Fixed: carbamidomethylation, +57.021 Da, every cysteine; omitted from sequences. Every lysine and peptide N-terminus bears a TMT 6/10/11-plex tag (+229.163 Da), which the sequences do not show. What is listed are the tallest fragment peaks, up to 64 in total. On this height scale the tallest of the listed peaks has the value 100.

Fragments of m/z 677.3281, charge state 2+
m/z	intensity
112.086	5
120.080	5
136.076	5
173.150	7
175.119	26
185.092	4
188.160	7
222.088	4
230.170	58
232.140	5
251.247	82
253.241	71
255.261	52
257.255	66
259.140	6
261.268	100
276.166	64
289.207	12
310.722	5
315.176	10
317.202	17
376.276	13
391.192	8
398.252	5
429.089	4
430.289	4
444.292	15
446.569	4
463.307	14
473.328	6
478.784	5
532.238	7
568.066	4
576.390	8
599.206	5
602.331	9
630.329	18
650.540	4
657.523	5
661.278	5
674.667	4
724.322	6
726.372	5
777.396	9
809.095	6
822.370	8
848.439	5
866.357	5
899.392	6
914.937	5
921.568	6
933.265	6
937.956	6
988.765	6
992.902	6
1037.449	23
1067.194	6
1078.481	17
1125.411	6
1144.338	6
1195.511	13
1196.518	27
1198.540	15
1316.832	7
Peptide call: SPSEFADDTR
Match probability: 99%
PTMs: only the fixed ones; Chemical formula: C54[13C]4H89N14[15N]O22; Precursor error: +0.4 ppm; Cleavages seen: 7 of 9; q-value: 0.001; Precursor neutral mass: 1352.642 Da
Interpreted peaks: 276.166 y2; 230.170 cleaved tag; 175.119 y1; 1037.449 y9; 630.329 b4; 1078.481 b8; 317.202 b1; 289.207 a1; 777.396 b5; 602.331 a4; 391.192 y3; 532.238 internal PSEFA; 259.140 y2-NH3; 724.322 y6; 120.080 imm F; 848.439 b6; 112.086 imm R-NH3

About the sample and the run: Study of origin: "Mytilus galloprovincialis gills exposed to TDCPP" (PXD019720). Biological source: Mytilus galloprovincialis. Experimental condition: run type: fraction series; material: gills; mixed conditions: control, solvent control (acetone) and TDCPP 10 µg/L at 7 and 28 days; extract: high pH reversed-phase peptide fraction; fraction: fraction 1. The proteins underwent trypsin digestion. Analysis was carried out on LTQ Orbitrap Elite.